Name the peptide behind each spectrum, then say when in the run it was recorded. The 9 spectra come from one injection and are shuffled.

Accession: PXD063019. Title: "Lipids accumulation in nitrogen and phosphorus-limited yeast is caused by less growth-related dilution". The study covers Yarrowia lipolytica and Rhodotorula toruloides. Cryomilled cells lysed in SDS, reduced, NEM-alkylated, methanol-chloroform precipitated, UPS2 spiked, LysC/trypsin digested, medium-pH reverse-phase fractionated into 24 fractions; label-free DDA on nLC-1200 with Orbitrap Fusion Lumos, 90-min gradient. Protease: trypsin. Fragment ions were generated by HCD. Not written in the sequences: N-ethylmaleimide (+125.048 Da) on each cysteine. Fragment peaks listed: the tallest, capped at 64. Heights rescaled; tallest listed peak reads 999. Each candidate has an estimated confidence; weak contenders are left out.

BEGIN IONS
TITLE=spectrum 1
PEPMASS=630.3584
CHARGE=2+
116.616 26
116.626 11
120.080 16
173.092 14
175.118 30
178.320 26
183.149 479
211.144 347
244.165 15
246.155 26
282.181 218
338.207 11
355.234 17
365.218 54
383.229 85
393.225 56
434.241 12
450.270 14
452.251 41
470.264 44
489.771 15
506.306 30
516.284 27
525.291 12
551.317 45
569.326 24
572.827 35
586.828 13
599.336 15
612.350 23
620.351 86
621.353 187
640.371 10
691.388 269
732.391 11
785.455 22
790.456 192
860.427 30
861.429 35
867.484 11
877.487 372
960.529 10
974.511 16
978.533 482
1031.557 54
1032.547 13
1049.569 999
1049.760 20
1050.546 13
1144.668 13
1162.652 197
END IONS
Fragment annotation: 175.12 y1 | 246.16 y2 | 393.23 y3 | 506.31 y4 | 620.35 y5 | 691.39 y6 | 790.46 y7 | 877.49 y8 | 978.53 y9 | 489.77 y9 2+ | 1049.57 y10 | 525.29 y10 2+ | 1162.65 y11 | 211.14 b2 | 282.18 b3 | 383.23 b4 | 470.26 b5 | 569.33 b6 | 640.37 b7 | 867.48 b9 | 960.53 y9-H2O | 1031.56 y10-H2O | 1032.55 y10-NH3 | 516.28 y10-H2O 2+ | 572.83 y11-H2O 2+ | 365.22 b4-H2O | 452.25 b5-H2O | 551.32 b6-H2O | 183.15 a2 | 355.23 a4 | 621.35 prec-H2O 2+ | 173.09 internal AT | 120.08 immonium F
Proposed peptide: PLATSVANLFAR
Certainty: 99%
Lower-ranked matches: none
Eluted at 74.0 min

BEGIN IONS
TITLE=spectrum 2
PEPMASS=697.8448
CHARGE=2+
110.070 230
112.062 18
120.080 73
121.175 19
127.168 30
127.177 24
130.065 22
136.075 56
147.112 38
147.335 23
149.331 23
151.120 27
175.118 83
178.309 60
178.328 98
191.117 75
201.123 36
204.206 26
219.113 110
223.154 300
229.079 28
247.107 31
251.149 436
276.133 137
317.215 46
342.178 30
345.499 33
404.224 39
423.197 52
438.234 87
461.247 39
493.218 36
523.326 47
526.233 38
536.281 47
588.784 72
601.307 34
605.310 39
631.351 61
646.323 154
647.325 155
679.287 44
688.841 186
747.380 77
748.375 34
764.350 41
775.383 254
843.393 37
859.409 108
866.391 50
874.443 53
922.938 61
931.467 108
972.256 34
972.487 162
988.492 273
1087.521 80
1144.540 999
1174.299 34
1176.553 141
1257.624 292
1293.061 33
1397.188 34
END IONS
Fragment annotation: 175.12 y1 | 404.22 y4 | 461.25 y5 | 631.35 y7 | 859.41 y8 | 972.49 y9 | 1087.52 y10 | 1144.54 y11 | 1257.62 y12 | 251.15 b2 | 423.20 b4 | 536.28 b5 | 223.15 a2 | 688.84 prec-H2O 2+ | 110.07 immonium H
Proposed peptide: HLGDLCGIGGTAR
Certainty: 99%
Lower-ranked matches: none
Eluted at 55.8 min

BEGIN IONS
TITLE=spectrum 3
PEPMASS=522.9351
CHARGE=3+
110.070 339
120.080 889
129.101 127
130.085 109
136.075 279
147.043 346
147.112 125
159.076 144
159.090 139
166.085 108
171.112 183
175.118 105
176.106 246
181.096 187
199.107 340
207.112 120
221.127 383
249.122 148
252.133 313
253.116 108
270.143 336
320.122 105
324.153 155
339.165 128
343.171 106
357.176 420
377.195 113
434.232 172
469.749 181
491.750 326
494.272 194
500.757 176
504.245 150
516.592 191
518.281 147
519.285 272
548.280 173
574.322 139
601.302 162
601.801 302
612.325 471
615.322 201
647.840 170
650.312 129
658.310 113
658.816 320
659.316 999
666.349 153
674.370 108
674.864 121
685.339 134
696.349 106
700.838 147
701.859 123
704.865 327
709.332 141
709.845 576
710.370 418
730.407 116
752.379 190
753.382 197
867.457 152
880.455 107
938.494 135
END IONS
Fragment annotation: 175.12 y1 | 867.46 y7 | 434.23 y7 2+ | 938.49 y8 | 469.75 y8 2+ | 519.29 y9 2+ | 612.33 y10 2+ | 647.84 y11 2+ | 704.87 y12 2+ | 159.08 b2 | 696.35 y12-NH3 2+ | 110.07 immonium H | 159.09 immonium W
Proposed peptide: GTNAWVAHQVAWAR
Certainty: 99%
Lower-ranked matches: none
Eluted at 50.9 min

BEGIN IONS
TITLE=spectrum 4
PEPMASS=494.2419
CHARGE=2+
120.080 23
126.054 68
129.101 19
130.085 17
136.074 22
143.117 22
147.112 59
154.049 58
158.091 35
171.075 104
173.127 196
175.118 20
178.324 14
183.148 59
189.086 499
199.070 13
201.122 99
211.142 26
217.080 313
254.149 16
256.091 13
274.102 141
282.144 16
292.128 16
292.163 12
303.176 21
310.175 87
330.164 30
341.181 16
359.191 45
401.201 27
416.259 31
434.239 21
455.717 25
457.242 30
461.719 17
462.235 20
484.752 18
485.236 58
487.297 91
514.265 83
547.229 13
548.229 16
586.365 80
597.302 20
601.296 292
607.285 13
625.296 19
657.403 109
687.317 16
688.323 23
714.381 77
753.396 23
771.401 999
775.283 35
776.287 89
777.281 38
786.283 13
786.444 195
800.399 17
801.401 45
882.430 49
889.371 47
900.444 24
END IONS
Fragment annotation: 147.11 y1 | 310.18 y2 | 457.24 y3 | 514.27 y4 | 601.30 y5 | 714.38 y6 | 771.40 y7 | 900.44 y8 | 217.08 b2 | 274.10 b3 | 129.10 y1-H2O | 130.09 y1-NH3 | 292.16 y2-H2O | 753.40 y7-H2O | 882.43 y8-H2O | 199.07 b2-H2O | 256.09 b3-H2O | 189.09 a2 | 485.24 prec-H2O 2+ | 173.13 internal LS-CO | 201.12 internal LS | 292.13 internal SGF | 120.08 immonium F | 136.07 immonium Y
Proposed peptide: SEGLSGFYK
Certainty: 99%
Lower-ranked matches: none
Eluted at 44.2 min

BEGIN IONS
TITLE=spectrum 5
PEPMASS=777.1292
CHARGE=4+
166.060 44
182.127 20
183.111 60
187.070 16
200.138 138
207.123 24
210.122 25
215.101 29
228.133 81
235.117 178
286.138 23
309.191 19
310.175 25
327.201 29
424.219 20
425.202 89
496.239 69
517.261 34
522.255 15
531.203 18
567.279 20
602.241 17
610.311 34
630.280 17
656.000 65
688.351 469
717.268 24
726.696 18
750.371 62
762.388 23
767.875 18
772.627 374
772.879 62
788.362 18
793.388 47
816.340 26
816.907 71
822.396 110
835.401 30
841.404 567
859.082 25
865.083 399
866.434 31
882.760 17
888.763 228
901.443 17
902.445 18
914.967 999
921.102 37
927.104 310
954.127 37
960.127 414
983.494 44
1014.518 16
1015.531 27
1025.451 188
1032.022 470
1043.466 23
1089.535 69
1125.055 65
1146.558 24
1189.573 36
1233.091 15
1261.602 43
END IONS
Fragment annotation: 762.39 y6 | 517.26 y8 2+ | 816.91 y15 2+ | 866.43 y16 2+ | 914.97 y17 2+ | 610.31 y17 3+ | 983.49 y18 2+ | 656.00 y18 3+ | 1032.02 y19 2+ | 688.35 y19 3+ | 1089.54 y20 2+ | 726.70 y20 3+ | 1125.06 y21 2+ | 750.37 y21 3+ | 1189.57 y22 2+ | 793.39 y22 3+ | 1233.09 y23 2+ | 822.40 y23 3+ | 1261.60 y24 2+ | 841.40 y24 3+ | 865.08 y25 3+ | 888.76 y26 3+ | 927.10 y27 3+ | 960.13 y28 3+ | 228.13 b2 | 327.20 b3 | 1043.47 b11 | 954.13 b28 3+ | 210.12 b2-H2O | 309.19 b3-H2O | 310.18 b3-NH3 | 424.22 b4-H2O | 425.20 b4-NH3 | 496.24 b5-NH3 | 567.28 b6-NH3 | 1025.45 b11-H2O | 630.28 b13-H2O 2+ | 200.14 a2 | 772.63 prec-H2O 4+ | 772.88 prec-NH3 4+ | 187.07 internal DA | 207.12 internal PH-CO | 215.10 internal VD | 235.12 internal PH | 286.14 internal VDA
Proposed peptide: QVVDAAGSEADPHPVGALTAADRDTWTQAR
Certainty: 99%
Lower-ranked matches: none
Eluted at 53.1 min

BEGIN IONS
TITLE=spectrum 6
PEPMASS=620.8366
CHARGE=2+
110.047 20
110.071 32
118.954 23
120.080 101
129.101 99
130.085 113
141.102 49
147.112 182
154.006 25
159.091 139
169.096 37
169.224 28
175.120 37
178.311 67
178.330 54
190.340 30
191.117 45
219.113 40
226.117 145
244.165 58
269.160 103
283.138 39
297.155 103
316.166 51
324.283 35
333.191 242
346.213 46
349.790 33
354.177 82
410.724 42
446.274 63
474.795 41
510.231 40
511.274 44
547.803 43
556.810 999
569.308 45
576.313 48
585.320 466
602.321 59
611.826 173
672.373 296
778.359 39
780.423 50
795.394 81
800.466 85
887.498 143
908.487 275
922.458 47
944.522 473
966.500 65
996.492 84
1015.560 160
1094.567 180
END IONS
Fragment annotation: 147.11 y1 | 333.19 y2 | 446.27 y3 | 672.37 y5 | 800.47 y6 | 887.50 y7 | 944.52 y8 | 1015.56 y9 | 556.81 y10 2+ | 585.32 y11 2+ | 226.12 b3 | 297.16 b4 | 354.18 b5 | 569.31 b7 | 795.39 b9 | 908.49 b10 | 1094.57 b11 | 129.10 y1-H2O | 130.09 y1-NH3 | 316.17 y2-NH3 | 547.80 y10-H2O 2+ | 576.31 y11-H2O 2+ | 269.16 a4 | 611.83 prec-H2O 2+ | 141.10 internal PA-CO | 169.10 internal PA | 283.14 internal GPAG | 159.09 immonium W
Proposed peptide: AGPAGSKPEIWK
Certainty: 99%
Lower-ranked matches: none
Eluted at 33.2 min

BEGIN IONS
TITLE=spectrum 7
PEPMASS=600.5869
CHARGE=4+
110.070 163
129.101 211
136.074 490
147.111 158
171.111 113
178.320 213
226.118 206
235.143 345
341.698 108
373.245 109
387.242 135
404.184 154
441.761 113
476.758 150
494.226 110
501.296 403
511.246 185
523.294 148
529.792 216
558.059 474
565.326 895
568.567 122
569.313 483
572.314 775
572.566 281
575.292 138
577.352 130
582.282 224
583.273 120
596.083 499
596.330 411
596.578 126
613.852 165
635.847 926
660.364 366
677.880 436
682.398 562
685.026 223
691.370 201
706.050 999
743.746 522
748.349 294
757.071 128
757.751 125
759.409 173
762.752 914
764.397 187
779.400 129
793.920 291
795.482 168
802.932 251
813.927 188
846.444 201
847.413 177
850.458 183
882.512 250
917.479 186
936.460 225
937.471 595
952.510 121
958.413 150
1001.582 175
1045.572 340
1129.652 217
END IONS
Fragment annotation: 147.11 y1 | 569.31 y4 | 682.40 y5 | 795.48 y6 | 882.51 y7 | 441.76 y7 2+ | 1045.57 y8 | 523.29 y8 2+ | 635.85 y10 2+ | 764.40 y12 2+ | 813.93 y13 2+ | 660.36 y16 3+ | 706.05 y17 3+ | 529.79 y17 4+ | 743.75 y18 3+ | 558.06 y18 4+ | 762.75 y19 3+ | 572.31 y19 4+ | 171.11 b2 | 577.35 b5 | 387.24 b7 2+ | 1001.58 b9 | 501.30 b9 2+ | 1129.65 b10 | 565.33 b10 2+ | 613.85 b11 2+ | 677.88 b12 2+ | 759.41 b13 2+ | 802.93 b14 2+ | 129.10 y1-H2O | 691.37 y11-NH3 2+ | 793.92 b14-H2O 2+ | 850.46 b15-H2O 2+ | 596.08 prec-H2O 4+ | 596.33 prec-NH3 4+ | 226.12 internal QP | 110.07 immonium H | 136.07 immonium Y | 572.57 y19 4+ isotope | 596.58 prec-NH3 4+ isotope
Proposed peptide: LGLHRPVVEQPQYSILHREK
Certainty: 99%
Lower-ranked matches: none
Eluted at 44.6 min

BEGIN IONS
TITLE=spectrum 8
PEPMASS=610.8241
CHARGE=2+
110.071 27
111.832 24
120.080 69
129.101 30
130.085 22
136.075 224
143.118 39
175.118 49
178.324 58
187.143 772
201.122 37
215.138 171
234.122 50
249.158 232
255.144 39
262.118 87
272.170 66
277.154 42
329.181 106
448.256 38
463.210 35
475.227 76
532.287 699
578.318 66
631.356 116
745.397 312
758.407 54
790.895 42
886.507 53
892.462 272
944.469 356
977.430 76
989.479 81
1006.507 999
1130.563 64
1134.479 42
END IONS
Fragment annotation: 175.12 y1 | 272.17 y2 | 532.29 y4 | 631.36 y5 | 745.40 y6 | 892.46 y7 | 1006.51 y8 | 215.14 b2 | 329.18 b3 | 255.14 y2-NH3 | 989.48 y8-NH3 | 187.14 a2 | 234.12 internal NF-CO | 262.12 internal NF | 475.23 internal NFNV | 120.08 immonium F | 136.08 immonium Y
Proposed peptide: TINFNVPYPR
Certainty: 99%
Lower-ranked matches: none
Eluted at 63.2 min

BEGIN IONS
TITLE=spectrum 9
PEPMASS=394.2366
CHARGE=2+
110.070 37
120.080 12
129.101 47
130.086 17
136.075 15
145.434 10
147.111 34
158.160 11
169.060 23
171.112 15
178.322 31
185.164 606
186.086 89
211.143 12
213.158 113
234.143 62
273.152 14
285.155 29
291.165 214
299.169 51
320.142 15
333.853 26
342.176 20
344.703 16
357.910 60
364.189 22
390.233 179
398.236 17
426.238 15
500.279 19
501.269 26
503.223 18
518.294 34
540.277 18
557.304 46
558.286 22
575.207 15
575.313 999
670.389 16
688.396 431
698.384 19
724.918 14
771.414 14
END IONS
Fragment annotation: 147.11 y1 | 234.14 y2 | 291.17 y3 | 390.23 y4 | 518.29 y5 | 575.31 y6 | 688.40 y7 | 344.70 y7 2+ | 213.16 b2 | 398.24 b4 | 129.10 y1-H2O | 130.09 y1-NH3 | 273.15 y3-H2O | 500.28 y5-H2O | 501.27 y5-NH3 | 557.30 y6-H2O | 558.29 y6-NH3 | 670.39 y7-H2O | 185.16 a2 | 171.11 internal LG | 186.09 internal GQ | 285.16 internal GQV | 299.17 internal LGQ | 342.18 internal GQVG
Proposed peptide: VLGQVGSK
Certainty: 99%
Lower-ranked matches: none
Eluted at 21.2 min